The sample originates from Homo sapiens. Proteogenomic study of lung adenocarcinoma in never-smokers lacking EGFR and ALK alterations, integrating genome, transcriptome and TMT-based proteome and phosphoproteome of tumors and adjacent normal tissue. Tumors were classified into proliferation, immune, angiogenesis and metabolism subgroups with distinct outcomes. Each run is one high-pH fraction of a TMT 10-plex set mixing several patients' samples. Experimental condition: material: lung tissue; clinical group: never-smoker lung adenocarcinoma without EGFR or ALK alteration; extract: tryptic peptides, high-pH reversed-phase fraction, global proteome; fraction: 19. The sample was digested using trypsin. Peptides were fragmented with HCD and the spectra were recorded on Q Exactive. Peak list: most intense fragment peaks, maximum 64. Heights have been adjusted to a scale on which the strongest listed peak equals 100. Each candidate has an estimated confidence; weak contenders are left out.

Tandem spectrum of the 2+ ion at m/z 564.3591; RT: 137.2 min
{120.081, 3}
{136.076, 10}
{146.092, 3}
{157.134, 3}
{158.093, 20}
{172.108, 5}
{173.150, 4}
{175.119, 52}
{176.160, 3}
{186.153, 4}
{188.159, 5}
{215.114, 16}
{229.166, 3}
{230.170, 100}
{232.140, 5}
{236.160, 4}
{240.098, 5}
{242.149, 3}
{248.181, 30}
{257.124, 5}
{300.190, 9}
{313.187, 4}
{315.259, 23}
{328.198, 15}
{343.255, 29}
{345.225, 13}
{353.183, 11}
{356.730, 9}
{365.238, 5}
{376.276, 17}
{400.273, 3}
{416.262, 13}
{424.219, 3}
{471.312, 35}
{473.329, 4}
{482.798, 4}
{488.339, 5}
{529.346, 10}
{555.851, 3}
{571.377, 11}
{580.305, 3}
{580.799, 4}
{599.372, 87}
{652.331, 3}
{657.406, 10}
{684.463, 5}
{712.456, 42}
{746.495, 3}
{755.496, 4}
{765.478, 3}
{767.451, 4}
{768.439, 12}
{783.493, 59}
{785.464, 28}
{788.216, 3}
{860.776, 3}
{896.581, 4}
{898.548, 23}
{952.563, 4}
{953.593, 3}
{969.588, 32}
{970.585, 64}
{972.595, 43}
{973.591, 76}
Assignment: [+229.1629]-LQQLALGR
Probability correct: 99%
Competing matches: none close
Mods: a TMT 6/10/11-plex tag on the N-terminus | Theoretical neutral mass: 1126.7025 Da | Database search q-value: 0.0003 | Protein's organism: Homo sapiens | Observed mass: 1126.704 Da | Residues whose order the peaks leave open: none
Annotation:
158.093,y1-NH3
175.119,y1
215.114,y2-NH3
230.170,cleaved tag
232.140,y2
242.149,internal QL
257.124,internal QQ
313.187,internal QLA
315.259,a1
328.198,y3-NH3
343.255,b1
345.225,y3
416.262,y4
471.312,b2
529.346,y5
555.851,prec-NH3 2+
571.377,a3
599.372,b3
657.406,y6
684.463,a4
712.456,b4
755.496,a5
765.478,b5-H2O
768.439,y7-NH3
783.493,b5
785.464,y7
896.581,b6
953.593,b7